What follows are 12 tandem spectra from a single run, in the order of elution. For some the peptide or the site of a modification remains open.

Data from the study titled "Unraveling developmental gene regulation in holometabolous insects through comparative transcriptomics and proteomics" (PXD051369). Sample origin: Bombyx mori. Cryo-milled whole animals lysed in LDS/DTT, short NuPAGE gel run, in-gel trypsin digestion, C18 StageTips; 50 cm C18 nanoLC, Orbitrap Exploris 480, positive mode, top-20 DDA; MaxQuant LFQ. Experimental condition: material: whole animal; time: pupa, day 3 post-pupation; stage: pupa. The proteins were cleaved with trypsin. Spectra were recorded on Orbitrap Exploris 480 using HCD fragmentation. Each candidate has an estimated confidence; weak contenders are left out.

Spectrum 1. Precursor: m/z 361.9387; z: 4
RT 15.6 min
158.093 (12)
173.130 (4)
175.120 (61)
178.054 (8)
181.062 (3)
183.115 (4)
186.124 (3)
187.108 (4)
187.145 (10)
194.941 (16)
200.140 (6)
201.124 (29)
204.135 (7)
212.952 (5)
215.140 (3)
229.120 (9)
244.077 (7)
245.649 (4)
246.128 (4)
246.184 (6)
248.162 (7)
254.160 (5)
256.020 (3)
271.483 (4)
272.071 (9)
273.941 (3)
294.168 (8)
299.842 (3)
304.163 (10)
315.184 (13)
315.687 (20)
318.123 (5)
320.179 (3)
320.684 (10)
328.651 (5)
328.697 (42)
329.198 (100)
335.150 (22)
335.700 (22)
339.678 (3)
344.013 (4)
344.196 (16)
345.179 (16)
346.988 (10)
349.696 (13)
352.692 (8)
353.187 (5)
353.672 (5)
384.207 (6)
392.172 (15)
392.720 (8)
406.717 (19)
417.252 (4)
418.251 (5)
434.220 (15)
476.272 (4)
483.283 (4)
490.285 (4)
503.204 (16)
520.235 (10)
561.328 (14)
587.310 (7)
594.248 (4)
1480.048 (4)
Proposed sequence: RPVHAHNIQGC[Carbamidomethyl]R
Confidence in the match: high, 99%
Alternatives: n/a
Assigned peaks: 175.120 is y(1); 335.150 is y(2); 392.172 is y(3); 520.235 is y(4); 254.160 is b(2); 490.285 is b(4); 245.649 is b(4)^2; 561.328 is b(5); 349.696 is b(6)^2; 406.717 is b(7)^2; 271.483 is b(7)^3; 158.093 is y(1)-NH3; 318.123 is y(2)-NH3; 503.204 is y(4)-NH3

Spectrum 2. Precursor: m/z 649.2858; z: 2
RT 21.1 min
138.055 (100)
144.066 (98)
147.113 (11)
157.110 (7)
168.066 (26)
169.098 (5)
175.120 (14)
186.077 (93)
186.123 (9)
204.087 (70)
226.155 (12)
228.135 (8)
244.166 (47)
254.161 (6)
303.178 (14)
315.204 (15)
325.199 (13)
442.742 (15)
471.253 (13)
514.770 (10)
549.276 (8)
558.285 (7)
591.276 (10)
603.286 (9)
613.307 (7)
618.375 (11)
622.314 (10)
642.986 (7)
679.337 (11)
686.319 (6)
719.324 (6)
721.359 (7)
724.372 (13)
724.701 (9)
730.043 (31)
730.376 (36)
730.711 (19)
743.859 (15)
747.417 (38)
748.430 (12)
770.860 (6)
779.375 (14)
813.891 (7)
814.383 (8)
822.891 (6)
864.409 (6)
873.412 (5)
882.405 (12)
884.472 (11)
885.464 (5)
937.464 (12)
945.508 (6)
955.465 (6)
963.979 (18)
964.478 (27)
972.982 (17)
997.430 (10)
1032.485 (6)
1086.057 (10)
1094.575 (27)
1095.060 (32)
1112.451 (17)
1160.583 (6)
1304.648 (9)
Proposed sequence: GKDDYQTEADR
Confidence in the match: fairly high, 90%
Alternatives: n/a
Assigned peaks: 175.120 is y(1); 591.276 is y(5); 719.324 is y(6); 882.405 is y(7); 997.430 is y(8); 1112.451 is y(9); 186.123 is b(2); 157.110 is y(1)-H2O; 169.098 is b(2)-NH3

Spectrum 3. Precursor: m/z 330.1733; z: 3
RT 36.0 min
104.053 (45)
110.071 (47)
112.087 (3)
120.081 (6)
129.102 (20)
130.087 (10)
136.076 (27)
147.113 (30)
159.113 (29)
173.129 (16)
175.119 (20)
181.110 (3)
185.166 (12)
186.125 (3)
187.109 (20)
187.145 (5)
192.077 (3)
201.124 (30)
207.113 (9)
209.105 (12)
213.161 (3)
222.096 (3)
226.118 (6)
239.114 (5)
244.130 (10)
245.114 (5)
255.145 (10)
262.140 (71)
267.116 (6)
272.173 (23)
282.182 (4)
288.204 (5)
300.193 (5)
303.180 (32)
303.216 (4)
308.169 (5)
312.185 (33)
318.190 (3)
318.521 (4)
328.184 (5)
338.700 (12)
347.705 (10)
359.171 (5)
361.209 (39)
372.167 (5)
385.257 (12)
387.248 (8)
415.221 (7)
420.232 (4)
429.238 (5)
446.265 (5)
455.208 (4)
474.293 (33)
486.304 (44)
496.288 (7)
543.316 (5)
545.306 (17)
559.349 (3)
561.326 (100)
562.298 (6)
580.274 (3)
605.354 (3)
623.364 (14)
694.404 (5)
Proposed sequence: MYAHTLPR
Confidence in the match: high, 99%
Alternatives: n/a
Assigned peaks: 175.119 is y(1); 272.173 is y(2); 385.257 is y(3); 486.304 is y(4); 623.364 is y(5); 312.185 is y(5)^2; 694.404 is y(6); 347.705 is y(6)^2; 429.238 is y(7)^2; 359.171 is b(6)^2; 255.145 is y(2)-NH3; 605.354 is y(5)-H2O; 303.180 is y(5)-H2O^2; 338.700 is y(6)-H2O^2; 420.232 is y(7)-H2O^2; 267.116 is a(2); 372.167 is int YAH; 104.053 is imm(M); 110.071 is imm(H); 112.087 is imm(R-NH3); 136.076 is imm(Y)

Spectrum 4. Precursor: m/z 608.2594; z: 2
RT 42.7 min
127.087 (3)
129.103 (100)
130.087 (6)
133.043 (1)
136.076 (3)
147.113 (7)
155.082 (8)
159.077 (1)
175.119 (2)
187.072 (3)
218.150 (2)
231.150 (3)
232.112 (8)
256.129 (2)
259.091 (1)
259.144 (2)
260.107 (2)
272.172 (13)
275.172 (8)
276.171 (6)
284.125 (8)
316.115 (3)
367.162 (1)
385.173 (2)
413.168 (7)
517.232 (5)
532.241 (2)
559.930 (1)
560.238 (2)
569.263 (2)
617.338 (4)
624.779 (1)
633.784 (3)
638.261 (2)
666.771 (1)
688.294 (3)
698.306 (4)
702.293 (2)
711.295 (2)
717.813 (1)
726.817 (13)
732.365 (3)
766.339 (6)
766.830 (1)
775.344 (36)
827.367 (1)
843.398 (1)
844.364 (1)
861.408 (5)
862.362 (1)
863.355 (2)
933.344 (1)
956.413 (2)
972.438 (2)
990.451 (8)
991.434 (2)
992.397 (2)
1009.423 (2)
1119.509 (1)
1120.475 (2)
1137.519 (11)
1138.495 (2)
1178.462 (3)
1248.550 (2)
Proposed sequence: C[Carbamidomethyl]VEGYYGDPR
Confidence in the match: fairly high, 90%
Alternatives: n/a
Assigned peaks: 175.119 is y(1); 272.172 is y(2); 827.367 is y(7); 956.413 is y(8); 260.107 is b(2); 133.043 is a(1); 232.112 is a(2); 136.076 is imm(Y)
Probable co-eluting peptide: FKPGEEFEEDRADGAK [z=3] - 147.113 is y(1); 218.150 is y(2); 275.172 is y(3); 276.171 is b(2); 617.338 is y(6); 732.365 is y(7); 861.408 is y(8); 990.451 is y(9); 1137.519 is y(10)

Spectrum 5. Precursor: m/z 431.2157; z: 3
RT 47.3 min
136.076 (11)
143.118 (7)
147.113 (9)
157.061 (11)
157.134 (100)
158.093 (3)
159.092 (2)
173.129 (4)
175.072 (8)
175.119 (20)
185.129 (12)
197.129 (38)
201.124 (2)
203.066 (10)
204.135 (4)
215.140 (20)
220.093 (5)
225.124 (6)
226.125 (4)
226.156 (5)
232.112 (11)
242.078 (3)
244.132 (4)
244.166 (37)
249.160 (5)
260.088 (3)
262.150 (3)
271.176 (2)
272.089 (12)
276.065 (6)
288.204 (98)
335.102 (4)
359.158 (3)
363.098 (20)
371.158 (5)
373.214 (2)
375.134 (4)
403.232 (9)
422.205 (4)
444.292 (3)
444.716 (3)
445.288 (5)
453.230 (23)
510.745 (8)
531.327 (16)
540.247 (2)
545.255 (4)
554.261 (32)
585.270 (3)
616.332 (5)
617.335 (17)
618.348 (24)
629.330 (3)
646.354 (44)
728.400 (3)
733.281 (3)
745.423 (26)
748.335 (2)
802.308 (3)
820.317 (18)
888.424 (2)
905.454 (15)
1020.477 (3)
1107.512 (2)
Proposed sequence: AISDC[Carbamidomethyl]VDKDLR
Confidence in the match: high, 99%
Alternatives: n/a
Assigned peaks: 175.119 is y(1); 288.204 is y(2); 403.232 is y(3); 531.327 is y(4); 646.354 is y(5); 745.423 is y(6); 373.214 is y(6)^2; 905.454 is y(7); 453.230 is y(7)^2; 1020.477 is y(8); 510.745 is y(8)^2; 1107.512 is y(9); 554.261 is y(9)^2; 185.129 is b(2); 158.093 is y(1)-NH3; 271.176 is y(2)-NH3; 629.330 is y(5)-NH3; 728.400 is y(6)-NH3; 888.424 is y(7)-NH3; 444.716 is y(7)-NH3^2; 545.255 is y(9)-H2O^2; 157.134 is a(2); 244.166 is a(3); 173.129 is int IS-CO; 175.072 is int SD-CO; 201.124 is int IS; 203.066 is int SD; 244.132 is int DK; 276.065 is int DC[Carbamidomethyl]; 359.158 is int DKD; 363.098 is int SDC[Carbamidomethyl]; 375.134 is int DC[Carbamidomethyl]V

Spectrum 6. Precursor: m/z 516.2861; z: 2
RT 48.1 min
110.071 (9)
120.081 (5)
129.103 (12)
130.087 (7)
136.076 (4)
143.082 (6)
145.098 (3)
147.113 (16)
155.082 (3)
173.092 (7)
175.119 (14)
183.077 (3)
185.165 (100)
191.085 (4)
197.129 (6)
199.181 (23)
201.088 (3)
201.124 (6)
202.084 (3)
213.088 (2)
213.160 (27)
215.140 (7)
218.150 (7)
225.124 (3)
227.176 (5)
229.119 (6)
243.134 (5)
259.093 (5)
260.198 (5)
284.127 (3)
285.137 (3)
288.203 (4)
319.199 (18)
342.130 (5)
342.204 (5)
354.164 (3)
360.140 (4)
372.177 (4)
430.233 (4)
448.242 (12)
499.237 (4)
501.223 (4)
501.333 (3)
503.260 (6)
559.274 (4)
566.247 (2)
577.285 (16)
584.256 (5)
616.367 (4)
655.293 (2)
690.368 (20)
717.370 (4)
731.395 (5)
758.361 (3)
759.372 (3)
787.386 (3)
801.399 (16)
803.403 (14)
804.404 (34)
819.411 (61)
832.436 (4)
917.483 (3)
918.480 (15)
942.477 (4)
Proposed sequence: LVEIEETAK
Confidence in the match: high, 99%
Alternatives: n/a
Assigned peaks: 147.113 is y(1); 218.150 is y(2); 319.199 is y(3); 448.242 is y(4); 577.285 is y(5); 690.368 is y(6); 819.411 is y(7); 918.480 is y(8); 213.160 is b(2); 342.204 is b(3); 129.103 is y(1)-H2O; 130.087 is y(1)-NH3; 201.124 is y(2)-NH3; 430.233 is y(4)-H2O; 559.274 is y(5)-H2O; 801.399 is y(7)-H2O; 185.165 is a(2); 145.098 is int TA-CO; 155.082 is int TA-H2O; 173.092 is int TA; 215.140 is int EI-CO; 225.124 is int EI-H2O; 229.119 is int VE; 243.134 is int EI; 259.093 is int EE; 342.130 is int EET-H2O; 360.140 is int EET; 372.177 is int EIE; 501.223 is int EIEE

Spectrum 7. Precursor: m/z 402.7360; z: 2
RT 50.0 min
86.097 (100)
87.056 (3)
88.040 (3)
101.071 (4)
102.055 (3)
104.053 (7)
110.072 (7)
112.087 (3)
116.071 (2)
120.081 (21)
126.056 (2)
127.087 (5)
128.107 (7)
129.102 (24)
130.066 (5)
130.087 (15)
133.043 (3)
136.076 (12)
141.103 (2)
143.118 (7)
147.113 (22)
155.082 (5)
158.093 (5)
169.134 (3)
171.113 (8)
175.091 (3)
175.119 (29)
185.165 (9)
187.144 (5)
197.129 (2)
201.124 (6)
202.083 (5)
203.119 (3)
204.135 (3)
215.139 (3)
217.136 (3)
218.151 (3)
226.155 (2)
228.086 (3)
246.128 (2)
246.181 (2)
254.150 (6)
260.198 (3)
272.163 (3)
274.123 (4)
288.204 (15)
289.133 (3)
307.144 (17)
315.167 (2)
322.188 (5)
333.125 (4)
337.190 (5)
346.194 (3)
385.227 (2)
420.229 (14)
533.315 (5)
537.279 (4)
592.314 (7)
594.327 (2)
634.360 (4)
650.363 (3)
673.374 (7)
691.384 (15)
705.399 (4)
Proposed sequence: LGTILC[Carbamidomethyl]K
Confidence in the match: high, 99%
Alternatives: n/a
Assigned peaks: 147.113 is y(1); 307.144 is y(2); 420.229 is y(3); 533.315 is y(4); 634.360 is y(5); 691.384 is y(6); 346.194 is y(6)^2; 171.113 is b(2); 272.163 is b(3); 129.102 is y(1)-H2O; 130.087 is y(1)-NH3; 289.133 is y(2)-H2O; 673.374 is y(6)-H2O; 337.190 is y(6)-H2O^2; 254.150 is b(3)-H2O; 143.118 is a(2); 187.144 is int TI-CO; 197.129 is int TI-H2O; 215.139 is int TI; 246.128 is int LC[Carbamidomethyl]-CO; 274.123 is int LC[Carbamidomethyl]; 86.097 is imm(L/I); 133.043 is imm(C(cam))

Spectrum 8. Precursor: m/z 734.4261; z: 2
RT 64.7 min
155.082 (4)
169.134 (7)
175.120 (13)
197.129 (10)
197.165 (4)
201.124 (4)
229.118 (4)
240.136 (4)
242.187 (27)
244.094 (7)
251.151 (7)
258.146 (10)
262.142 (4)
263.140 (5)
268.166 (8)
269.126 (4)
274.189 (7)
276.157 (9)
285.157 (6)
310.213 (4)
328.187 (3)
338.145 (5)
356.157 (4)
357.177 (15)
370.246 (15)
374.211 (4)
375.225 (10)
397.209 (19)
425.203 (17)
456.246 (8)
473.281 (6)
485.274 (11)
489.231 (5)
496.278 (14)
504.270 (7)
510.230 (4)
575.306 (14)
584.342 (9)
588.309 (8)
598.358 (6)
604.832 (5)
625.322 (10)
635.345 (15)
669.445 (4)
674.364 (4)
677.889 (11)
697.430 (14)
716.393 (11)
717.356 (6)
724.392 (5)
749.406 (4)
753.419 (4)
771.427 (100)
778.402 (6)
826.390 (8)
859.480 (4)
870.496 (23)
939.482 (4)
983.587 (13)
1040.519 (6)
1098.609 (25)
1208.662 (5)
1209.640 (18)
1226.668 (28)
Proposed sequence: LKQDLVPVAEVEK
Confidence in the match: high, 99%
Alternatives: n/a
Assigned peaks: 276.157 is y(2); 375.225 is y(3); 504.270 is y(4); 575.306 is y(5); 771.427 is y(7); 870.496 is y(8); 983.587 is y(9); 1098.609 is y(10); 1226.668 is y(11); 677.889 is y(12)^2; 242.187 is b(2); 370.246 is b(3); 485.274 is b(4); 598.358 is b(5); 697.430 is b(6); 258.146 is y(2)-H2O; 753.419 is y(7)-H2O; 1208.662 is y(11)-H2O; 1209.640 is y(11)-NH3; 604.832 is y(11)-H2O^2; 169.134 is int VP-CO; 197.129 is int VP; 201.124 is int DL-CO; 229.118 is int DL; 244.094 is int QD; 268.166 is int PVA; 310.213 is int LVP; 328.187 is int DLV; 357.177 is int QDL; 397.209 is int PVAE; 456.246 is int QDLV; 496.278 is int PVAEV; 625.322 is int PVAEVE

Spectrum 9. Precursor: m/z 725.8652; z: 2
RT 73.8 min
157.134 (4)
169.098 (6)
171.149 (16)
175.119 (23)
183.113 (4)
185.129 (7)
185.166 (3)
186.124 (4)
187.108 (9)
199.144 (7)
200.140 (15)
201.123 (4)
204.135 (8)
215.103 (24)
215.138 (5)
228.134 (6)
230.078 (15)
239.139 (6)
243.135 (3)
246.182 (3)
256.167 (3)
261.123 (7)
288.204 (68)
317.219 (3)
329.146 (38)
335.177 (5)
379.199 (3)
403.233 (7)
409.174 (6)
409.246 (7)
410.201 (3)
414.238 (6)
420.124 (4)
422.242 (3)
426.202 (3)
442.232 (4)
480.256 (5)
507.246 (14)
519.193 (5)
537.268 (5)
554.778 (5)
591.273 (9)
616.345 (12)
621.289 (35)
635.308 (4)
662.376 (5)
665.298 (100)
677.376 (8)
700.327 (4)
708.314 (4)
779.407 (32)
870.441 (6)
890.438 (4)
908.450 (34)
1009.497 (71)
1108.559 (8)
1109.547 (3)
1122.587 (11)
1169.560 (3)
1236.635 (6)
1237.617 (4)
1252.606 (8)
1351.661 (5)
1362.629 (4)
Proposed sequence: VDNLTEYNVDIR
Confidence in the match: high, 99%
Alternatives: n/a
Assigned peaks: 175.119 is y(1); 288.204 is y(2); 403.233 is y(3); 616.345 is y(5); 779.407 is y(6); 908.450 is y(7); 1009.497 is y(8); 1122.587 is y(9); 1236.635 is y(10); 1351.661 is y(11); 215.103 is b(2); 329.146 is b(3); 442.232 is b(4); 890.438 is y(7)-H2O; 187.108 is a(2); 414.238 is a(4); 200.140 is int NL-CO; 215.138 is int LT; 228.134 is int NL; 230.078 is int DN; 507.246 is int LTEY

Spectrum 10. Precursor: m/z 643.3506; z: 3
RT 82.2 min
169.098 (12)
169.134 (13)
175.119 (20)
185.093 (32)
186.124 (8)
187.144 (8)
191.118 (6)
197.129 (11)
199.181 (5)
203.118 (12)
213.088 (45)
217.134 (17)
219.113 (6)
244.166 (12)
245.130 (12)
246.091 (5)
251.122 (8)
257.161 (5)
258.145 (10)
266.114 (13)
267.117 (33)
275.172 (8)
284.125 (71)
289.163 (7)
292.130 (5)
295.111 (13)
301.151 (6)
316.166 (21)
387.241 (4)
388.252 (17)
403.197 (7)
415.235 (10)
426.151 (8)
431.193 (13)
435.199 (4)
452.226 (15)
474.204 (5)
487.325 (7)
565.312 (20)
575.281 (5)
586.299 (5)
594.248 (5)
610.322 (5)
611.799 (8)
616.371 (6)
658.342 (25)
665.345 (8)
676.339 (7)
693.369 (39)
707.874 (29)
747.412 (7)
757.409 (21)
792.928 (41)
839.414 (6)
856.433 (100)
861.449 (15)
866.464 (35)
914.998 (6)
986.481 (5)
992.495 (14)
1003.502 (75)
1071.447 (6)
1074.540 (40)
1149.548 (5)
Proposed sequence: VPFAVVGANTVIEQDGRR
Confidence in the match: fairly high, 90%
Alternatives: n/a
Assigned peaks: 175.119 is y(1); 316.166 is y(5)^2; 658.342 is y(12)^2; 707.874 is y(13)^2; 757.409 is y(14)^2; 792.928 is y(15)^2; 866.464 is y(16)^2; 197.129 is b(2); 415.235 is b(4); 856.433 is y(7)-NH3; 169.134 is a(2); 387.241 is a(4)
Probable co-eluting peptide: DPAFYQLYNR [z=2] - 213.088 is b(2); 284.125 is b(3); 289.163 is y(2); 431.193 is b(4); 452.226 is y(3); 565.312 is y(4); 693.369 is y(5); 1003.502 is y(7); 1074.540 is y(8)

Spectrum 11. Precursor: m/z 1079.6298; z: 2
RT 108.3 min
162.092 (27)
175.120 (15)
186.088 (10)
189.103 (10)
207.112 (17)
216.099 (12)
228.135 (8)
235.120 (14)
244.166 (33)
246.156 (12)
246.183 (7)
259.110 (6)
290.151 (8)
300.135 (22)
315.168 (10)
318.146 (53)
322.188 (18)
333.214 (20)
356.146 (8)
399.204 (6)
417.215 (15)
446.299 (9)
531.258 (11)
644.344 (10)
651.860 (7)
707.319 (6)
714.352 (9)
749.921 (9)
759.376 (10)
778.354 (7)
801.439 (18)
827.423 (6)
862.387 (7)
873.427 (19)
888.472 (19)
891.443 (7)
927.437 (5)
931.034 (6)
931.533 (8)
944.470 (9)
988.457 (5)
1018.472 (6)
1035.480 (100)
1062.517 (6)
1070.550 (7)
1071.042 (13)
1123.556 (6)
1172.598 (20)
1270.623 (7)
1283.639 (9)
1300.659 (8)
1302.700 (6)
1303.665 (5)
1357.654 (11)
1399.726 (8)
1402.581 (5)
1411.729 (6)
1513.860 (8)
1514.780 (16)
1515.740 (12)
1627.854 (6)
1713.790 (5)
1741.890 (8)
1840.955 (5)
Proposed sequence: LLAPHITVDVNELTIVSVPK
Confidence in the match: low, 60%
Alternatives: VNVIHARQQVRSPVTNIAR (very low, 5%)
The fragments do not clearly separate these candidates.
Assigned peaks (top candidate): 244.166 is y(2); 1513.860 is y(14); 931.034 is y(17)^2; 1302.700 is b(12); 651.860 is b(12)^2; 749.921 is b(14)-H2O^2; 931.533 is y(17)^2 iso1

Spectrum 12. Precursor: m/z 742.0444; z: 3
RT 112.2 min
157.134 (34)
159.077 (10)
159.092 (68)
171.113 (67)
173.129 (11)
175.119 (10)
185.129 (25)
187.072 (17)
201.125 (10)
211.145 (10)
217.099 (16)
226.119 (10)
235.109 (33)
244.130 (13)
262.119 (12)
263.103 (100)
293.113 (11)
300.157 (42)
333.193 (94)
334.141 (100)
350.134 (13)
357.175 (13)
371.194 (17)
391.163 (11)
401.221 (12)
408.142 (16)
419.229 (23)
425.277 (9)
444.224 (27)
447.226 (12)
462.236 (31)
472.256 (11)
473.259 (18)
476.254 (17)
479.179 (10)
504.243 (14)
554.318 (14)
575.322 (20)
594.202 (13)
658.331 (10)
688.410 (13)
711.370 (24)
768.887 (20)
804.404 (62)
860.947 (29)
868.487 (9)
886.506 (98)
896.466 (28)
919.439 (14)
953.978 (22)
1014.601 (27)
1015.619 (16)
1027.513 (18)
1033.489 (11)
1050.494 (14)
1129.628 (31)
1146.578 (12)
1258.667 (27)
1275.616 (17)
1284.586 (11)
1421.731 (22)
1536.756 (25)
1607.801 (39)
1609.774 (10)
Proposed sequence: GIFDAIADYEDKPTLIEWK
Confidence in the match: high, 99%
Alternatives: n/a
Assigned peaks: 333.193 is y(2); 462.236 is y(3); 575.322 is y(4); 688.410 is y(5); 886.506 is y(7); 1014.601 is y(8); 1129.628 is y(9); 1258.667 is y(10); 1421.731 is y(11); 711.370 is y(11)^2; 1536.756 is y(12); 768.887 is y(12)^2; 1607.801 is y(13); 804.404 is y(13)^2; 860.947 is y(14)^2; 896.466 is y(15)^2; 953.978 is y(16)^2; 1027.513 is y(17)^2; 171.113 is b(2); 504.243 is b(5); 444.224 is y(3)-H2O; 868.487 is y(7)-H2O; 476.254 is a(5); 157.134 is int AI-CO; 159.077 is int DA-CO; 185.129 is int AI; 187.072 is int DA; 235.109 is int FD-CO; 244.130 is int DK; 263.103 is int FD; 293.113 is int YE; 300.157 is int DAI; 334.141 is int FDA; 350.134 is int ADY; 371.194 is int DAIA; 408.142 is int DYE; 425.277 is int PTLI; 447.226 is int IFDA; 479.179 is int ADYE; 554.318 is int PTLIE; 159.092 is imm(W)